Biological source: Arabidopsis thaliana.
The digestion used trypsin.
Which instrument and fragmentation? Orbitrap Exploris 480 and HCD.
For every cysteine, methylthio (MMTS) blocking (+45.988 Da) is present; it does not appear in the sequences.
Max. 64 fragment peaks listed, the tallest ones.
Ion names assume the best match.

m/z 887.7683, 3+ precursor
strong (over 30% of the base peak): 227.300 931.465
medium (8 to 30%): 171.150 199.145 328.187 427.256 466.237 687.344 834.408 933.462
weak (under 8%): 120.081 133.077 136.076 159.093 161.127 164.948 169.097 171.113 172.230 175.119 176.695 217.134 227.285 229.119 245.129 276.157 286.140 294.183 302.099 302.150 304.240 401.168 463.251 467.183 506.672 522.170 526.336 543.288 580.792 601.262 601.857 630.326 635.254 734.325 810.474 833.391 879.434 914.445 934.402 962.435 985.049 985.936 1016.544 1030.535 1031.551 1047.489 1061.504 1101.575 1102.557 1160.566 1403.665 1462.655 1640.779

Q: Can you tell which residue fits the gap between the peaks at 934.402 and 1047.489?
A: The step is 113.087; leucine or isoleucine (L/I) has residue mass 113.084 and matches it.

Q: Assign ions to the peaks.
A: 120.081 (F immonium) | 169.097 (int. PA) | 171.113 (int. VA) | 171.150 (a2) | 175.119 (y1) | 199.145 (b2) | 217.134 (int. PF-CO) | 229.119 (int. VE) | 245.129 (int. PF) | 286.140 (int. VAD) | 302.099 (int. ADD) | 302.150 (int. PFG) | 328.187 (b3) | 401.168 (int. VADD) | 427.256 (b4) | 466.237 (y9²⁺) | 543.288 (y5) | 630.326 (y6) | 687.344 (y7) | 834.408 (y8) | 914.445 (y9-NH3) | 931.465 (y9) | 934.402 (b9) | 1030.535 (y10) | 1047.489 (b10) | 1101.575 (y11) | 1160.566 (b11)

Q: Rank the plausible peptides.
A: VVEVVSGDCLIVADDAVPFGSPAAER
Estimated probability: 99%

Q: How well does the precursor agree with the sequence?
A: Referenced to the computed m/z of 887.7681, the error is +0.2 ppm.

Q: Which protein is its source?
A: Ribonuclease TUDOR 1 (TSN1, Q8VZG7), residues 384 to 409 (shared; other genes: 2).